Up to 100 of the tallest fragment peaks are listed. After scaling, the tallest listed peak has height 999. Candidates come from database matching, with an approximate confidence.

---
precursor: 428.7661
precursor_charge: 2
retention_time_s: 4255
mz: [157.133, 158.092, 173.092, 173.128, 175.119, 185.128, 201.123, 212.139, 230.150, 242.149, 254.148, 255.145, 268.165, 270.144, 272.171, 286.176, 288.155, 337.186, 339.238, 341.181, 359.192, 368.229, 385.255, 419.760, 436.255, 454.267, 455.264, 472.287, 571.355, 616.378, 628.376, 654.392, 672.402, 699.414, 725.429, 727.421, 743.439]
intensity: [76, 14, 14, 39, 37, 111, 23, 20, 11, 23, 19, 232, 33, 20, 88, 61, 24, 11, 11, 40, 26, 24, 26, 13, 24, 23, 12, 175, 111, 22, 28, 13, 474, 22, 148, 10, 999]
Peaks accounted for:
y_6: 672.402
y_7 +A: 743.439
b_2 +IA: 185.128
y_6-H2O: 654.392
y_7-H2O: 725.429
a_2: 157.133
prec-H2O^2: 419.760
Peptide: IAKNVSPK (speculative, 25%)

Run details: Taxon: Pseudomonas aeruginosa PAO1. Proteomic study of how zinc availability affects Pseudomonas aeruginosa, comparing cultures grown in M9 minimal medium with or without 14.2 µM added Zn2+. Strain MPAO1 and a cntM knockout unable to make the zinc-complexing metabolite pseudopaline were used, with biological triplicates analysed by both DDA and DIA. The sample: material: cells; medium: M9 minimal medium; time: 16 h (mid-log phase). Digestion: trypsin. Spectra from Q Exactive.